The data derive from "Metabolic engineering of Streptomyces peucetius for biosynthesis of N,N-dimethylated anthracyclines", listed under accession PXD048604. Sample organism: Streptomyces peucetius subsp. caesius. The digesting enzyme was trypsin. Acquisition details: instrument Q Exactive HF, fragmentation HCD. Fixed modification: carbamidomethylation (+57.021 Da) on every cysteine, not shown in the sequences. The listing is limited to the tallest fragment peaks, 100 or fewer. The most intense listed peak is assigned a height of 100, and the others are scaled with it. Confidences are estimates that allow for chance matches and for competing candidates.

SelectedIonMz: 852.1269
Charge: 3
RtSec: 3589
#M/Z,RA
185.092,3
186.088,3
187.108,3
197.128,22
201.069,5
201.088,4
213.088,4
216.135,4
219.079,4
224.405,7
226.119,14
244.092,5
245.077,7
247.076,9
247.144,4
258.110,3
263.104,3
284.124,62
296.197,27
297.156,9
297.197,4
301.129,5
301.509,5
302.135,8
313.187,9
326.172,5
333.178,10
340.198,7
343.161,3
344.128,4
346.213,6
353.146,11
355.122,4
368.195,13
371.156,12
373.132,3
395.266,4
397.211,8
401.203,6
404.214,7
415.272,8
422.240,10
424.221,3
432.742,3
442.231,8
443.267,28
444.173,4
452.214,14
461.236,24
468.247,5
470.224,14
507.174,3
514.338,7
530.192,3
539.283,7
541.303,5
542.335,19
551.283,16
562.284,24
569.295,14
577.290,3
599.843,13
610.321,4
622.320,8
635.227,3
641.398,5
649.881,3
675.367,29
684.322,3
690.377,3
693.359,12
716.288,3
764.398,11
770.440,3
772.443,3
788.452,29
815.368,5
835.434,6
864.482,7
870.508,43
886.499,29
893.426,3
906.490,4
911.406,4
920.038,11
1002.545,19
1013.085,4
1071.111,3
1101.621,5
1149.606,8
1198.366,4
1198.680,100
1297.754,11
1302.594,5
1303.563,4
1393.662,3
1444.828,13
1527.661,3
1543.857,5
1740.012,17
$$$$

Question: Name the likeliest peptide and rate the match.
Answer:
#1 MDPADSVVPVVFVPSKPVLTETAR (99%)

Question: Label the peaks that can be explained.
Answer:
| m/z | ion |
|---|---|
| 219.079 | a2 |
| 247.076 | b2 |
| 284.124 | DPA internal |
| 296.197 | VVP internal |
| 302.135 | DSV internal |
| 313.187 | PSK internal |
| 344.128 | b3 |
| 346.213 | VVF internal |
| 371.156 | PADS internal |
| 395.266 | VVPV internal |
| 401.203 | DSVV internal |
| 443.267 | PVVF internal |
| 470.224 | PADSV internal |
| 530.192 | b5 |
| 542.335 | PVVFV internal |
| 569.295 | PADSVV internal |
| 577.290 | y5 |
| 599.843 | y11++ |
| 690.377 | y6 |
| 716.288 | b7 |
| 772.443 | y14++ |
| 815.368 | b8 |
| 870.508 | y16++ |
| 886.499 | y8 |
| 920.038 | y17++ |
| 1013.085 | y19++ |
| 1101.621 | y10 |
| 1198.680 | y11 |
| 1297.754 | y12 |
| 1444.828 | y13 |
| 1543.857 | y14 |
| 1740.012 | y16 |

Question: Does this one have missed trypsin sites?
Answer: There are none.

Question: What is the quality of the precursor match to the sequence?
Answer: The deviation from the calculated m/z of 852.1244 is +3.0 ppm.

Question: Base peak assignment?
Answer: The ion y11 gives the peak at m/z 1198.680; it corresponds to the last 11 residues (PSKPVLTETAR), charge 1+.